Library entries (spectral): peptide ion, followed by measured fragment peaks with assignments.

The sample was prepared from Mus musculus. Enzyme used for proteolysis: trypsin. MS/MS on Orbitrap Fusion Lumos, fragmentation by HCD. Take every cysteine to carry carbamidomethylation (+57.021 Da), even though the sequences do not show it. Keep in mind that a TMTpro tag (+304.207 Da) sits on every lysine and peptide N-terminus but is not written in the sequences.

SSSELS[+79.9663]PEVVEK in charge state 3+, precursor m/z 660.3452
	112.0505, 10
	136.0617, 15
	152.0566, 44
	167.0813, 8
	171.1490, 4
	178.3691, 4
	195.0762, 5
	199.1075, 7 = int(PE-CO)
	227.1023, 22 = int(PE)
	230.1699, 7
	233.1800, 5
	241.0817, 4
	252.1703, 7
	268.1288, 3
	280.1652, 5
	296.1237, 7
	305.2141, 11 = intact tag
	323.2248, 3
	324.1187, 3
	326.1707, 9 = int(PEV)
	330.0594, 4
	388.2875, 6
	392.2461, 5 = b1+
	409.2077, 9
	434.2565, 8
	450.3167, 4
	451.3194, 55 = y1+
	464.7560, 11
	473.2596, 6
	473.7612, 86
	478.7534, 6
	479.2779, 4 = b2+
	487.2579, 4
	487.7586, 74
	517.2224, 4
	538.2823, 12
	543.2747, 10
	547.3404, 14
	548.2990, 4 = b3-H2O+
	548.3721, 3
	551.7781, 5
	552.2797, 100
	562.3505, 13 = y2-H2O+
	566.3095, 11 = b3+
	578.8113, 8
	579.3574, 3
	580.3615, 80 = y2+
	587.8166, 15
	592.8084, 4
	601.8139, 16
	646.4083, 5
	667.3564, 9 = a4+
	677.3412, 4 = b4-H2O+
	678.4272, 4
	679.4296, 76 = y3+
	695.3514, 54 = b4+
	777.3284, 4
	778.4975, 22 = y4+
	780.4406, 3 = a5+
	808.4351, 15 = b5+
	877.4562, 52 = b6-H3PO4+
	889.5302, 4 = y5-H2O+
	907.5394, 8 = y5+
	1103.5500, 9 = b8-H3PO4+
Match probability: 99%

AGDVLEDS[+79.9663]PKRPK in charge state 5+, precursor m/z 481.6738
	187.1076, 2
	215.1389, 2
	230.1701, 3
	274.6898, 2 = y2++
	301.1851, 2
	305.2144, 6 = intact tag
	343.7354, 2
	348.2567, 2 = a1+
	352.7406, 2 = y3++
	376.2515, 10 = b1+
	388.2880, 2
	411.6136, 2
	411.9478, 22 = y5+++
	433.2731, 13 = b2+
	434.9549, 10
	440.9584, 2
	451.3202, 2 = y1+
	467.6158, 3 = y6+++
	473.2974, 16
	476.3153, 2
	505.9563, 3 = y7+++
	510.3080, 13
	515.9771, 3
	516.3114, 30
	522.3150, 5
	525.6434, 2
	536.8497, 2
	537.3498, 3
	539.3572, 2
	539.8589, 3
	540.2640, 2
	541.9992, 2
	542.6324, 2
	542.9669, 12
	547.2974, 6
	548.0025, 2
	548.2997, 100 = b3+
	548.3723, 13 = y2+
	548.9703, 6 = y8+++
	553.6720, 4
	554.0061, 32
	560.0097, 8
	571.8600, 2
	586.6650, 15 = y9+++
	587.0297, 2
	605.8113, 2
	619.3732, 4 = a4+
	629.3733, 2
	631.3804, 2
	631.8828, 2
	646.3667, 2
	647.3680, 32 = b4+
	684.8888, 2
	686.8971, 3
	687.3979, 3
	693.3947, 3
	693.8951, 5
	695.9028, 4
	696.4044, 5
	749.9371, 3
	750.4373, 5
	752.4443, 5
	752.9462, 8
	760.4504, 2 = b5+
Match probability: 99%

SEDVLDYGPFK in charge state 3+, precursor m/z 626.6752
	110.0711, 12
	120.0806, 27 = immonium F
	136.0754, 62 = immonium Y
	155.0812, 17 = int(GP)
	159.0914, 9
	167.0811, 6
	178.3704, 12
	199.0711, 3
	201.1230, 3 = int(LD-CO)
	211.0708, 5
	217.1332, 16 = int(PF-CO)
	222.1231, 4
	229.1178, 12 = int(LD)
	230.1698, 18
	232.1767, 4
	233.1797, 8
	245.1279, 3 = int(PF)
	251.1021, 10
	304.2108, 3
	305.2139, 37 = intact tag
	323.2244, 11
	348.2236, 30 = y3++
	376.7346, 5 = y4++
	387.2836, 4
	388.2873, 42
	390.3032, 3
	392.2457, 7 = b1+
	405.3140, 6
	418.2978, 4
	420.2404, 7
	434.2926, 4 = y1-NH3+
	450.3163, 6
	451.3194, 85 = y1+
	461.3021, 3
	474.7418, 3
	514.1552, 3
	519.7787, 3
	521.2888, 10 = b2+
	522.3570, 3
	533.3243, 5
	533.7774, 7
	564.4033, 5
	583.4241, 54
	598.3874, 56 = y2+
	599.4203, 5
	608.3716, 3
	635.3126, 4
	636.3149, 100 = b3+
	670.3524, 3
	695.4402, 37 = y3+
	700.9154, 3
	707.3885, 9 = a4+
	735.3832, 66 = b4+
	752.4616, 27 = y4+
	765.3214, 23
	848.4661, 12 = b5+
	915.5237, 5 = y5+
	945.4824, 3 = b6-H2O+
	949.5773, 3
	962.4910, 4
	963.4932, 69 = b6+
	993.4312, 26
	1098.5549, 3
	1183.5776, 7 = b8+
Match probability: 99%

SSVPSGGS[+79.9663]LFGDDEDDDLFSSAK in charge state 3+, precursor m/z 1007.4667
	110.0712, 7
	120.0807, 33 = immonium F
	136.0616, 8
	136.0756, 6
	138.0549, 5
	159.0913, 5
	175.1187, 6
	178.3672, 5
	178.3737, 21
	201.1229, 5
	213.0867, 9
	227.1022, 7
	230.1699, 18
	231.0611, 6 = int(DD)
	233.1799, 10
	241.0817, 5
	245.0765, 15 = int(DE)
	288.0821, 6 = int(GDD)
	305.2140, 25 = intact tag
	312.1552, 11
	323.2245, 7
	342.0927, 7 = int(DDE-H2O)
	346.0878, 7 = int(DDD)
	360.1034, 8 = int(DDE)
	368.1563, 8
	388.2878, 14
	392.2459, 18 = b1+
	411.2233, 7
	423.2560, 10
	450.3163, 5
	451.3197, 55 = y1+
	453.2454, 11
	461.2676, 8 = b2-H2O+
	468.2776, 8
	479.2782, 45 = b2+
	481.2405, 6
	500.2725, 5
	515.7957, 15
	522.3566, 33 = y2+
	532.3417, 5
	550.3514, 34 = a3+
	560.3351, 17 = b3-H2O+
	577.3425, 7
	578.3463, 100 = b3+
	581.3615, 8
	609.3884, 28 = y3+
	628.3077, 5
	632.3683, 6
	680.4293, 15
	695.4167, 6
	696.4203, 52 = y4+
	748.4487, 5
	762.4303, 12 = b5+
	819.4521, 6 = b6+
	843.4885, 29 = y5+
	845.5038, 15
	876.4709, 6 = b7+
	889.4390, 5
	915.3834, 5
	945.4945, 18 = b8-H3PO4+
	1030.5863, 7
	1058.5791, 20 = b9-H3PO4+
	1205.6462, 12 = b10-H3PO4+
	1389.5070, 7
Match probability: 99%

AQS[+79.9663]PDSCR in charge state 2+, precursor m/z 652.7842
	112.0481, 6
	112.0505, 59
	114.8823, 3
	115.7471, 4
	119.6820, 4
	121.8584, 4
	136.0617, 26
	149.1099, 4
	152.0566, 100
	175.1185, 15 = y1+
	178.3684, 20
	178.3752, 17
	185.9968, 6
	188.5878, 6
	203.3120, 5
	207.6414, 4
	207.7697, 6
	226.0822, 6
	230.1698, 8
	246.6337, 5
	258.1573, 6
	259.1572, 5
	284.3544, 6
	288.6750, 10
	305.2139, 11 = intact tag
	306.0484, 14
	307.0331, 6
	318.1223, 5 = y2-NH3+
	335.1498, 6 = y2+
	376.2523, 10 = b1+
	415.2095, 8
	422.1814, 49 = y3+
	504.3098, 8 = b2+
	506.2271, 6
	546.2485, 6
	573.3298, 18 = b3-H3PO4+
	582.5359, 6
	594.7898, 8
	603.3747, 7
	603.7962, 73 = precursor-H3PO4++
	612.8013, 26
	633.2769, 9
	634.2604, 34 = y5+
	785.4104, 8 = b5-H3PO4+
	877.9164, 6
	1045.4557, 16
	1046.4490, 16
	1049.4624, 17
	1051.4684, 23
Match probability: 99%

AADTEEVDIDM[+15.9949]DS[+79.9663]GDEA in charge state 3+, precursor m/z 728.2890
	136.0617, 6
	152.0565, 6
	182.0446, 6
	183.1126, 6
	199.0710, 13
	201.0867, 36 = y2-H2O+
	201.1231, 14 = int(EV-CO)
	211.1075, 6 = int(EV-H2O)
	229.1181, 7 = int(EV)
	230.1700, 14
	231.0974, 8 = int(TE)
	241.0817, 10 = int(EE-H2O)
	245.0767, 7 = int(DE)
	259.0923, 13 = int(EE)
	263.0694, 21 = int(DM[+15.9949])
	305.2142, 14 = intact tag
	323.1798, 20
	326.1348, 7 = int(EVD-H2O)
	344.1451, 14 = int(EVD)
	357.1039, 17
	373.7038, 8
	376.2513, 35 = b1+
	378.0964, 10 = int(DM[+15.9949]D)
	387.7012, 35
	388.2881, 6
	418.2982, 7
	440.1411, 7
	443.2165, 7 = int(VDID)
	447.2885, 35 = b2+
	451.3197, 8
	452.2225, 7
	486.1466, 10
	491.1805, 7 = int(DIDM[+15.9949])
	504.1390, 15
	525.8433, 6
	526.3453, 6
	555.1678, 8
	562.3152, 93 = b3+
	575.1937, 8 = y6-H3PO4+
	601.1556, 8
	619.1658, 24
	619.3361, 7
	635.3674, 6 = a4+
	645.3521, 42 = b4-H2O+
	662.3913, 6
	662.8928, 12
	663.3627, 66 = b4+
	671.8983, 10
	717.1427, 8
	748.2081, 8
	764.4105, 10 = a5+
	774.3943, 9 = b5-H2O+
	792.4051, 94 = b5+
	847.2767, 6
	893.4530, 11 = a6+
	903.4368, 7 = b6-H2O+
	921.4471, 100 = b6+
	1020.5164, 9 = b7+
	1135.5417, 31 = b8+
	1294.7333, 8
	1295.7313, 8
	1297.7437, 6
	1298.7484, 29
	1299.7520, 39
Match probability: 99%